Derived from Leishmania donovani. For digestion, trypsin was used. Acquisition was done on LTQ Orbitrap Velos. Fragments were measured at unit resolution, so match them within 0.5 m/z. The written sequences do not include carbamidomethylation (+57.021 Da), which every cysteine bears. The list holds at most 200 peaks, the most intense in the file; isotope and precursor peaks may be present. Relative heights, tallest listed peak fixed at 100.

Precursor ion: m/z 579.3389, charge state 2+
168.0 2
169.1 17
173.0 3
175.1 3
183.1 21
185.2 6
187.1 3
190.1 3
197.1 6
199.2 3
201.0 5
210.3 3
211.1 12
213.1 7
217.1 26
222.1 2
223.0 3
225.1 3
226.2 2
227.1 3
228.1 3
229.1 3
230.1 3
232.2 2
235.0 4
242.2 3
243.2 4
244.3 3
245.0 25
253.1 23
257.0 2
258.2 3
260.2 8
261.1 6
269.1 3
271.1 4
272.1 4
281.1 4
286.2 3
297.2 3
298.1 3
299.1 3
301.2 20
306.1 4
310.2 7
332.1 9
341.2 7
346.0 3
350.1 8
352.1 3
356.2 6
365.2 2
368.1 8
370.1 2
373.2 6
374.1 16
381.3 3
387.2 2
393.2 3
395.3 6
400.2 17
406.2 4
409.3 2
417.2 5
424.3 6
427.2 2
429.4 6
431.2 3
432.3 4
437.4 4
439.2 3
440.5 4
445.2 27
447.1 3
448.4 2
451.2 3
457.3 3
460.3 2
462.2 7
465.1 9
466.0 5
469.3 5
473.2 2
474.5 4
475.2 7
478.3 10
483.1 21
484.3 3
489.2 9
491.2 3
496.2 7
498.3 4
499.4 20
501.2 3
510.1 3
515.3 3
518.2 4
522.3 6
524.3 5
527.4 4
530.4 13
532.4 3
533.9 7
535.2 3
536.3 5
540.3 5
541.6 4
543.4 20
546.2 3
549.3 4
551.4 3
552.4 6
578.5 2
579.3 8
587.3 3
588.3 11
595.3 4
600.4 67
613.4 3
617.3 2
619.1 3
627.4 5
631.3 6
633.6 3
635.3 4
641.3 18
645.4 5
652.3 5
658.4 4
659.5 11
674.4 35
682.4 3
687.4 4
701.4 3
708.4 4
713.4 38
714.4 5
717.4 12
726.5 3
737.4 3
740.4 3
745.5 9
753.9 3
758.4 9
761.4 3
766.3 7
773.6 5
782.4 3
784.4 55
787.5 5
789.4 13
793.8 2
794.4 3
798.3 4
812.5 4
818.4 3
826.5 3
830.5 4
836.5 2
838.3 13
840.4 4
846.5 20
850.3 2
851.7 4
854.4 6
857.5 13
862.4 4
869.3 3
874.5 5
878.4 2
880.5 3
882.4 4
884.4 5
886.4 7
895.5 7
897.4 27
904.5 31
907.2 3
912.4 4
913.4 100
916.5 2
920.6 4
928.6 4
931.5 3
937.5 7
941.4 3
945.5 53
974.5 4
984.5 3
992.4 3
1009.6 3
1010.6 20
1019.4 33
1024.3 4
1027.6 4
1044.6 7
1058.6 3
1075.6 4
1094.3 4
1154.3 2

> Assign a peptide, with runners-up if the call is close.
IMEAITVVGPK, 99%

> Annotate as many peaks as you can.
y9 913.4
y6 600.4
y8 784.4
y7 713.4
b4 445.2
a2 217.1
b2 245.0
y3 301.2
y5 499.4
b6-H2O 641.3
y4 400.2
b3 374.1
b8 857.5
b7 758.4
y10 1044.6
y9-H2O 895.5
b3-H2O 356.2
a4 417.2
b5-H2O 540.3
y7 isotope 714.4
b7-H2O 740.4

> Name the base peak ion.
At m/z 913.4 the ion is y9, which denotes the last 9 residues (EAITVVGPK), charge 1+.

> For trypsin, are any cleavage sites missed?
Missed sites: 0.